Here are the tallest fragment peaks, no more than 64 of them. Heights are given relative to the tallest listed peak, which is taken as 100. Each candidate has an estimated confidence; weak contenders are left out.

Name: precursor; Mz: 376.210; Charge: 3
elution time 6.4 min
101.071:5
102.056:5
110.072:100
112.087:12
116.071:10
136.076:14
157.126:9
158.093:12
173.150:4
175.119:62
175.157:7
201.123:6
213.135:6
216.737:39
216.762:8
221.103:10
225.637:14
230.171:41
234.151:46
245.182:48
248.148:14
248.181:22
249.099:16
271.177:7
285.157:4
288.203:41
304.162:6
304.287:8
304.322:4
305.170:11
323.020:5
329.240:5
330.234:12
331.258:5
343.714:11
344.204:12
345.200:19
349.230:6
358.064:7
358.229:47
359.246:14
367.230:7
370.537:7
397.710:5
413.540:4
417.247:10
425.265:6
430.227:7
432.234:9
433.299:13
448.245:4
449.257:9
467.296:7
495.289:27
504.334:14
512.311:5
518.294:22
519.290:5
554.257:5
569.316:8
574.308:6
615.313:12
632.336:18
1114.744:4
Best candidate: [TMT6plex]-QHNTEIR [secure]
Bond coverage: 6 of 6
Source protein: peptidylprolyl isomerase (Fkbp15, A0A8I6A7U0)
Location: 514-520
Protein's organism: Rattus norvegicus
Neutral mass: 1125.608 Da
Order not shown by the fragments: none
Marked peaks:
- 110.072: Imm-H
- 175.119: y1
- 358.229: b1
- 288.203: y2
- 230.171: cleaved tag
- 495.289: b2
- 518.294: y4
- 632.336: y5
- 248.148: b2(2+)
- 158.093: y1-NH3
- 330.234: a1
- 112.087: Imm-R-NH3
- 615.313: y5-NH3
- 305.170: b3(2+)
- 417.247: y3
- 467.296: a2
- 370.537: parent-NH3(3+)
- 271.177: y2-NH3
- 101.071: Imm-Q
- 102.056: Imm-E

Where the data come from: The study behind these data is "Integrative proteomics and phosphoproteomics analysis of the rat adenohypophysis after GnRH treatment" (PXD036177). This one is from Rattus norvegicus. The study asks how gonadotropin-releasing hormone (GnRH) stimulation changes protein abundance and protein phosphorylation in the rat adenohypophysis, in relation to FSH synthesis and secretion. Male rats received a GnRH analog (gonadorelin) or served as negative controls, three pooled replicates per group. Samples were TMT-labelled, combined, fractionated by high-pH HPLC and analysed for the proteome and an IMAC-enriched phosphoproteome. Experimental condition: material: adenohypophysis; multiplexed conditions: negative control and GnRH (gonadorelin) treated. Digested with trypsin. Recorded with HCD fragmentation (instrument: Q Exactive HF).